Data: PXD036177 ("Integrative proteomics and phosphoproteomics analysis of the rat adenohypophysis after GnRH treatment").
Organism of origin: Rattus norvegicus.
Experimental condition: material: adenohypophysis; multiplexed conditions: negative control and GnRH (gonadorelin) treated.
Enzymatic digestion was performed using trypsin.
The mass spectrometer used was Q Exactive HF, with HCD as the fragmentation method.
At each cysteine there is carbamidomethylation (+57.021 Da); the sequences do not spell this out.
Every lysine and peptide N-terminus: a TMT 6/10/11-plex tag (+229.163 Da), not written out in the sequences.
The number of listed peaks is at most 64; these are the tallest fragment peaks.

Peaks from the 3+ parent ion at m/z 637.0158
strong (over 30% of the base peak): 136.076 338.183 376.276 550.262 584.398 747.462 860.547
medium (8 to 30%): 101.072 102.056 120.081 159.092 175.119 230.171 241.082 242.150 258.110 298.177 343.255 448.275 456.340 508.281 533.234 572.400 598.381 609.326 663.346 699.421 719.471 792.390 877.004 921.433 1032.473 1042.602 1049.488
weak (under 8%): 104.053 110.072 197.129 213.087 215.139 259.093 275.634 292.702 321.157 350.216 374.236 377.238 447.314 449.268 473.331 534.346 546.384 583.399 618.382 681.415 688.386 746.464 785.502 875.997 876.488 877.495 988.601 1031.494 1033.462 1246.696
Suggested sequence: LLQYIQEEIPDYR (99%)
Modified residues: only the fixed ones | Theoretical neutral mass: 1908.0196 Da | Explained intensity: 70% | Protein: Phosphoribosyl pyrophosphate synthase-associated protein 2 (Prpsap2, O08618) | Protein's organism: Rattus norvegicus | Measured neutral mass: 1908.026 Da | Order not shown by the fragments: P10-D11
Labelled peaks:
101.07	imm. Q
102.06	imm. E
136.08	imm. Y
175.12	y1
213.09	int(PD)
230.17	tag ion
241.08	int(EE-H2O)
242.15	int(LQ)
258.11	int(QE)
259.09	int(EE)
275.63	y4²⁺
321.16	y2-NH3
338.18	y2
343.26	b1
456.34	b2
533.23	y4-NH3
550.26	y4
584.40	b3
663.35	y5
719.47	a4
747.46	b4
792.39	y6
860.55	b5
921.43	y7
988.60	b6
1032.47	y8-NH3
1049.49	y8
1246.70	b8